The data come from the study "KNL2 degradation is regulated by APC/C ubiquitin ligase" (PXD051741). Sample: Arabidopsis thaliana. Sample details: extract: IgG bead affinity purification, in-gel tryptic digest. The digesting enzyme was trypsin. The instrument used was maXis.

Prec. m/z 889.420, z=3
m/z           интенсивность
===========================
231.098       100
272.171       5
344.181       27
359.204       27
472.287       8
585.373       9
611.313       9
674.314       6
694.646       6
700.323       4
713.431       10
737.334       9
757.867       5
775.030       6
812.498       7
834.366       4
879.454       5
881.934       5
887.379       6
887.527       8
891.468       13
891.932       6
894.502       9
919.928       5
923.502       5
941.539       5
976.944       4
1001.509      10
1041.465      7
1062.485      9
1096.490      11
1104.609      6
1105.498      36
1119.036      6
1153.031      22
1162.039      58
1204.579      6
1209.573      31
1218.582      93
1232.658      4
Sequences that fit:
- QAPGSGPSKPTIETEGDADNEQILPD - low, 60%
- anything else - low, 40%
Observed mass: 2665.238 Da
Peak annotations:
231.098,y2
344.181,y3
919.928,b19^2
976.944,b20^2
1041.465,b21^2
1096.490,b22-H2O^2
1105.498,b22^2
1153.031,b23-H2O^2
1162.039,b23^2
1209.573,b24-H2O^2
1218.582,b24^2
Probably co-isolated: NLNNSQYEVQIISPR (2+, m/z 887.96): y2 272.171, y3 359.204, y4 472.287, y5 585.373, y6 713.431, y7 812.498, y8 941.539, b9 1062.485, y9 1104.609, y10 1232.658